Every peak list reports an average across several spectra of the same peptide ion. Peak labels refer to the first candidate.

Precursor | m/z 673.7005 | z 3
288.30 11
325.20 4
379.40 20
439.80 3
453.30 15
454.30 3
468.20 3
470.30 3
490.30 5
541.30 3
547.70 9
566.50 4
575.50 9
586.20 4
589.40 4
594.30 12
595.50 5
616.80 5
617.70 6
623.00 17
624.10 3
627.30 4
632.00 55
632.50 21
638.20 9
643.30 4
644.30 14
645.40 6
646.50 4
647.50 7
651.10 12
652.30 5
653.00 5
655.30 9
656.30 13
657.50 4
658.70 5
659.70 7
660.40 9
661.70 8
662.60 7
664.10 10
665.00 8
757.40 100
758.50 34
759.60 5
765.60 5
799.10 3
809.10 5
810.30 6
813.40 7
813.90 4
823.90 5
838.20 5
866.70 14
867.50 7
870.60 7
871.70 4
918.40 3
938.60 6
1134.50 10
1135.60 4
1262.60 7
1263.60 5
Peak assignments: 288.30 = y(2); 379.40 = y(7)++; 490.30 = y(4); 541.30 = b(5); 575.50 = b(12)++; 623.00 = b(13)-H2O++; 627.30 = y(12)++; 632.00 = b(13)++; 660.40 = y(6); 757.40 = y(7); 758.50 = y(7) M+1; 765.60 = b(16)++; 809.10 = b(17)++; 838.20 = y(17)++; 866.70 = b(18)++; 870.60 = y(8); 871.70 = y(8) M+1; 1262.60 = b(13); 1263.60 = b(13) M+1
ID: SEKPVGAPPASQIPGLSDLR (confidence 99%)
Bonds covered: 9 of 19; Protein match: Uncharacterized protein C7orf57 homolog (A0JPQ1); Location: 29-48; Order not shown by the fragments: S1-K3, P4-V5, G6-P8, P9-Q12, G15-L16, L19-R20

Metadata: The sample was sourced from Rattus norvegicus. Fragmentation method: CID. Low-resolution MS/MS; allow 0.5 m/z on fragment masses.